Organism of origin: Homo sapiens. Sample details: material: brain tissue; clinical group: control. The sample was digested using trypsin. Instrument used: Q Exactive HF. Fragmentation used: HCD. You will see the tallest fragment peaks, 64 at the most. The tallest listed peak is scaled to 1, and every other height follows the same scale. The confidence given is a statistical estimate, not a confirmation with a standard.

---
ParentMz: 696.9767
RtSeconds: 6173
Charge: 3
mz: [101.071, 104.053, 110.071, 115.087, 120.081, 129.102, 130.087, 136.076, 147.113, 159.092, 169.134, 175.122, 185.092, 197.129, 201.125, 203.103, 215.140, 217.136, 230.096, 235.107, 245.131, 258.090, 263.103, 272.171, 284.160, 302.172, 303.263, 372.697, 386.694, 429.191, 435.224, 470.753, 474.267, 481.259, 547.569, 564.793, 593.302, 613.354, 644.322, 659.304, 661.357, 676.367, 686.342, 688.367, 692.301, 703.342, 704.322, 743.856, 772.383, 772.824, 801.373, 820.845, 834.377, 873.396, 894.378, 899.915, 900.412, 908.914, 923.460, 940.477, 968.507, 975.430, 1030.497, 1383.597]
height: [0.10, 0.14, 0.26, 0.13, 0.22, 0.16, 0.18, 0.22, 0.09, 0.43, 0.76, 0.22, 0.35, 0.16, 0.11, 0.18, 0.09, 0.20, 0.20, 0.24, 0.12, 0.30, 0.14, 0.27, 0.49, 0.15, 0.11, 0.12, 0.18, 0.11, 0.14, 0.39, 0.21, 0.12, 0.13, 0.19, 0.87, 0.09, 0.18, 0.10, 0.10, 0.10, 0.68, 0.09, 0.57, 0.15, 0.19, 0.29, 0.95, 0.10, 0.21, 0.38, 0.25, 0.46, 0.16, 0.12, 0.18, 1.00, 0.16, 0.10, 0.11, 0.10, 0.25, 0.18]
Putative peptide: TTVFPC(+57.02)PGC(+57.02)EHDVDLGER - 0.90
PTMs: carbamidomethylation on C6 and carbamidomethylation on C9; Monoisotopic mass: 2087.9041 Da; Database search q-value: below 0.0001
Peak annotations:
110.071: Imm-H
120.081: Imm-F
175.122: y1
185.092: b2-H2O
203.103: b2
284.160: b3-H2O
302.172: b3
474.267: y4
688.367: y6
692.301: y12++
820.845: y14++
894.378: y15++
1383.597: y12
Probably co-isolated: LMVHYQPVAGSDDWGSTPTEQGRPR (4+), giving b2 245.131, y2 272.171, b4 481.259, y5 613.354, b5 644.322, b6 772.383, b8 968.507